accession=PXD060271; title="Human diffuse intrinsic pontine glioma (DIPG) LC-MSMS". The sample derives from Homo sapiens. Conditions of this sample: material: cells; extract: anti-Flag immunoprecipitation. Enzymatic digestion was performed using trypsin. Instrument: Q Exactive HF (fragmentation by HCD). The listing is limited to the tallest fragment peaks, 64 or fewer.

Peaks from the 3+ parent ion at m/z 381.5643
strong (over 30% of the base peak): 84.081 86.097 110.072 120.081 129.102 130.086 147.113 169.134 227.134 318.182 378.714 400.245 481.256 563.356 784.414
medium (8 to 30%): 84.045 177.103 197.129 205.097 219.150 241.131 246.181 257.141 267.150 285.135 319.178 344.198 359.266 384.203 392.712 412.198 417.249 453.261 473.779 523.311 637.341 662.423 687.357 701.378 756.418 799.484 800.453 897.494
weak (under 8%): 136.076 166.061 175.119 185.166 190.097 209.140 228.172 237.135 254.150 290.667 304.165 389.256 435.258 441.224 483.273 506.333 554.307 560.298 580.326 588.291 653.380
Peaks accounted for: y1 +K (147.113), y2 +V (246.181), y3 +L (359.266), y4 +F (506.333), y5 +G (563.356), y6 +V (662.423), y7 +H (799.484), y7++ (400.245), y8++ +F (473.779), y9++ +V (523.311), b2 +PV (197.129), b3 +F (344.198), b4 +H (481.256), b4++ (241.131), b5 +V (580.326), b5++ (290.667), b6 +G (637.341), b6++ (319.178), b7 +F (784.414), b7++ (392.712), b8 +L (897.494), y1-H2O (129.102), y1-NH3 (130.086), y2-H2O (228.172), a2 (169.134), a4 (453.261), a7 (756.418), int(GF-CO) (177.103), int(GF) (205.097), int(HV-CO) (209.140), int(HV) (237.135), int(FH-CO) (257.141), int(FH) (285.135), int(VGF) (304.165), int(GFL) (318.182), int(VFH) (384.203), int(VGFL) (417.249), int(FHVG) (441.224), int(VFHV) (483.273), imm. K-NH3 (84.081), imm. L/I (86.097), imm. H (110.072), imm. F (120.081)
Possible identities:
#1 PVFHVGFLVK [0.99]
Modifications: none
Error: +5.5 ppm
Explained intensity: 84%
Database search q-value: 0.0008
From protein: DNA-directed RNA polymerase II subunit RPB1 (POLR2A, P24928)
Residues: 93-102
Residues whose order the peaks leave open: none